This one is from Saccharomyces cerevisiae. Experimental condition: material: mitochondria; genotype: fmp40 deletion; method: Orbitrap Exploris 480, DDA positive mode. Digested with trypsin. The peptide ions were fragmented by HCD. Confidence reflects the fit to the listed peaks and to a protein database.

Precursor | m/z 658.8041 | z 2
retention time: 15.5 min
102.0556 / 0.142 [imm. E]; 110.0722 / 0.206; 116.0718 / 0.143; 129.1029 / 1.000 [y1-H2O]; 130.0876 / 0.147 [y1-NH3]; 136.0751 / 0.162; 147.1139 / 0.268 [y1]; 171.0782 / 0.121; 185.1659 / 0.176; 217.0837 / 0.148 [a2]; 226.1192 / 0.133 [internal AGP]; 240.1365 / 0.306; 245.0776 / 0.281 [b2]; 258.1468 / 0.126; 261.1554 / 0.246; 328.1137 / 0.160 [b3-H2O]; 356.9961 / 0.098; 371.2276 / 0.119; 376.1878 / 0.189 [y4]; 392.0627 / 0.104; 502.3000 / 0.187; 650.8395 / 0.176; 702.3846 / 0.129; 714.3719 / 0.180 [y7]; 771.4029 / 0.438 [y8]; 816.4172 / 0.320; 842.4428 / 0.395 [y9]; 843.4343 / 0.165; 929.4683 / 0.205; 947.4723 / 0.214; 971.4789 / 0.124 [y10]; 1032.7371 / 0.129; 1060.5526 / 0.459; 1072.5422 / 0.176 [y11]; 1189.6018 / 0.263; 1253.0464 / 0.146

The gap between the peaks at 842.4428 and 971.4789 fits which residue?
Delta = 129.0361; match: glutamate (E) (residue mass 129.0426).

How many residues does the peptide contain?
The peptide is 13 residues long.

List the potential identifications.
1) DETEAGPQLGGDK: 99%